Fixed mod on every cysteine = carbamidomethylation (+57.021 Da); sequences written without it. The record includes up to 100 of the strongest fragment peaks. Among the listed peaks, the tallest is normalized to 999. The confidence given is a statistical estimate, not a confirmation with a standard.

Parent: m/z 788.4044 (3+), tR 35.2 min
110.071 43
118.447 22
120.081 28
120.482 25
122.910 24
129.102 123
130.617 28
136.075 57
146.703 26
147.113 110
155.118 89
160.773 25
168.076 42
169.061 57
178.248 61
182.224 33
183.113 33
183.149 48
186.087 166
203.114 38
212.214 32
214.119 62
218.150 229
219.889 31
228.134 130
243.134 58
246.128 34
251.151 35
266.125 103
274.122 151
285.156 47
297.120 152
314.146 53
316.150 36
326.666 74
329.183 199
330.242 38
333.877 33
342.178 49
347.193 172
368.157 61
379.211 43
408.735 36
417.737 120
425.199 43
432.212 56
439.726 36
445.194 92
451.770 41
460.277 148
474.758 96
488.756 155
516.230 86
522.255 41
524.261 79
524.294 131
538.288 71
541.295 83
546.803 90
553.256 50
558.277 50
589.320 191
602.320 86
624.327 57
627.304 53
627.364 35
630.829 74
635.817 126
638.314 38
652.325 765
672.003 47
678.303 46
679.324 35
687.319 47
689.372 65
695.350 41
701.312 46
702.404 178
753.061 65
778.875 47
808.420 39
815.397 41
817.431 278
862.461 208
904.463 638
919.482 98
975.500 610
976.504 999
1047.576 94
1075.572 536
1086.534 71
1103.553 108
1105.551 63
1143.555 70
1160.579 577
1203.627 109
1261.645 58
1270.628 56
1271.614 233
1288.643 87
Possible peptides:
#1 (+43.01)-VMIHQPLGGVQGQASDIEIEAK, probability 85%
#2 anything else, probability 15%
Formula: C101H167N29O34S
Calculated mass: 2362.1951 Da
Precursor error: -1.6 ppm
Matched intensity: 76%
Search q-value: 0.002
From protein: ATP-dependent Clp protease proteolytic subunit (clpP, A0A2M8M9X5)
Residues: 147-168
Protein's organism: Prevotella intermedia
Observed mass: 2362.191 Da
Ions assigned: b9 (976.504), b5 (652.325), y8 (904.463), y9 (975.500), y11 (1160.579), b10 (1075.572), y7 (817.431), y12-NH3 (1271.614), y2 (218.150), b7 (862.461), y3-H2O (329.183), y5 (589.320), y6 (702.404), y3 (347.193), internal QG (186.087), b9^2+ (488.756), b2 (274.122), y4 (460.277), internal VQ (228.134), y12-H2O^2+ (635.817), y1-H2O (129.102), y1 (147.113), b11 (1203.627), y10 (1103.553), internal HQ (266.125), b8 (919.482), a10 (1047.576), internal SDIE (445.194), y12 (1288.643), b11^2+ (602.320), b4 (524.261), b5^2+ (326.666), b12^2+ (630.829), y10-NH3 (1086.534), b10^2+ (538.288), y11-NH3 (1143.555), internal GGV (214.119), internal IE (243.134), a5 (624.327), y12-H2O (1270.628), internal QGQ (314.146), internal GGVQ (342.178), internal GVQ (285.156), internal IHQ (379.211), Imm-H (110.071), internal SDI (316.150), internal IH (251.151), a2 (246.128)

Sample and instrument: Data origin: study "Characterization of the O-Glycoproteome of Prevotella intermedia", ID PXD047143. The sample was sourced from Prevotella intermedia ATCC 25611 = DSM 20706. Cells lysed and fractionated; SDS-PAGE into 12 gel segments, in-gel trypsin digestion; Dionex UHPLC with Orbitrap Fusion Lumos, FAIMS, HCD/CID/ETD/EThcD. Recorded for this sample: strain: ATCC 25611. Proteins were cut into peptides with trypsin. Mass spectrometer: Orbitrap Fusion Lumos.